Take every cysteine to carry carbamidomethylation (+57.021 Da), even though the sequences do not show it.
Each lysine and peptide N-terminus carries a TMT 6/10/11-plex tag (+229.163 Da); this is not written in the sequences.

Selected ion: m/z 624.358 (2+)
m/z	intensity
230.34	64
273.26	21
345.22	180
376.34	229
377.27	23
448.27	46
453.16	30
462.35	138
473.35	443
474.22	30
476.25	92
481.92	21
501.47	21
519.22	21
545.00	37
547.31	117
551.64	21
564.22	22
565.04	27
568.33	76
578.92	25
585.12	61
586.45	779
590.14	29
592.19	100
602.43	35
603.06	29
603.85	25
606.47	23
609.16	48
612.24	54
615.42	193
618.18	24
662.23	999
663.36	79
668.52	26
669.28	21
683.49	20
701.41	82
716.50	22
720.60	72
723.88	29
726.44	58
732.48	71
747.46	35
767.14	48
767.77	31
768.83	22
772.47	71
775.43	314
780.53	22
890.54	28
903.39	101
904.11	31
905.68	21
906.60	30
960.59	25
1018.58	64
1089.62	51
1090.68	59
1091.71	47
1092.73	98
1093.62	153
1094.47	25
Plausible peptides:
  N(deam)MADLPK (prob. 0.99)
Theoretical neutral mass: 1246.6997 Da | Bond coverage: 6 of 6 | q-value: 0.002 | Neutral mass: 1246.701 Da
Peak identities: 345.22 = b1 | 376.34 = y1 | 377.27 = y1+i | 448.27 = a2 | 473.35 = y2 | 474.22 = y2+i | 476.25 = b2 | 519.22 = a3 | 547.31 = b3 | 586.45 = y3 | 615.42 = precursor-H2O(2+) | 662.23 = b4 | 663.36 = b4+i | 683.49 = y4-H2O | 701.41 = y4 | 747.46 = a5 | 772.47 = y5 | 775.43 = b5 | 903.39 = y6

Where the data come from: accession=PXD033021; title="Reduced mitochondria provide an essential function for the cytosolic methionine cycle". The sample was sourced from Paratrimastix pyriformis. Recorded for this sample: material: cells; tmt channels: differential centrifugation subcellular fractions (LOPIT). Proteolysis: trypsin. MS/MS on Orbitrap Fusion, fragmentation by CID. MS2 resolution: low (0.5 m/z tolerance).